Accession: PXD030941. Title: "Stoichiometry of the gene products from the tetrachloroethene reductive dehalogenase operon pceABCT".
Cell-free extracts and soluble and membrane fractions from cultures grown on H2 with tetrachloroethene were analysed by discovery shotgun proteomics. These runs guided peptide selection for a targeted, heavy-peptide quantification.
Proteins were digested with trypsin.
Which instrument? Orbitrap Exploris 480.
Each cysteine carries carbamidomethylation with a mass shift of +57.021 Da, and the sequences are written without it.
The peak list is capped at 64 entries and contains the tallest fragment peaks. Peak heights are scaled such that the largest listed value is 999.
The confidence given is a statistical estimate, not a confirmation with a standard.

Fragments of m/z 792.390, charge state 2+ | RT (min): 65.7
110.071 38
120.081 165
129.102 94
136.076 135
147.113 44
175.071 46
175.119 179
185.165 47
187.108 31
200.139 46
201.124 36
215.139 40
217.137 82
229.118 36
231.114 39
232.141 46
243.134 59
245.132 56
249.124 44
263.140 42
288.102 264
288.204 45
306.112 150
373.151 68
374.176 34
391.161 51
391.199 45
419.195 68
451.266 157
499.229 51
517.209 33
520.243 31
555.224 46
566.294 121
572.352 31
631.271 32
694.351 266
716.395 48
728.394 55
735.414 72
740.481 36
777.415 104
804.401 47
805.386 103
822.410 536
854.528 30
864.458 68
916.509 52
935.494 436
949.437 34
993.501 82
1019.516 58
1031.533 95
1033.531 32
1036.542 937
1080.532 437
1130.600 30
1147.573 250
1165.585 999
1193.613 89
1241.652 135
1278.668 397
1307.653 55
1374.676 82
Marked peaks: [(175.119, "y1"), (288.204, "y2"), (451.266, "y3"), (566.294, "y4"), (694.351, "y5"), (822.410, "y6"), (935.494, "y7"), (1036.542, "y8"), (1165.585, "y9"), (1278.668, "y10"), (175.071, "b2"), (306.112, "b3"), (419.195, "b4"), (804.401, "y6-H2O"), (805.386, "y6-NH3"), (1019.516, "y8-NH3"), (1147.573, "y9-H2O"), (288.102, "b3-H2O"), (631.271, "b6-H2O"), (391.199, "a4"), (215.139, "internal TL"), (217.137, "internal ML-CO"), (243.134, "internal LE"), (245.132, "internal ML"), (374.176, "internal MLE"), (520.243, "internal QDYI"), (136.076, "imm Y")]
Sequence: SSMLETLQQDYIR
Reliability: very strong, 99%
Modified residues: none | Molecular formula: C67H110N18O24S | Calculated monoisotopic mass: 1582.7661 Da | Explained intensity: 69% | Bonds covered: 11 of 12 | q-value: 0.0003 | Measured neutral mass: 1582.765 Da | Residues the ladder does not order: none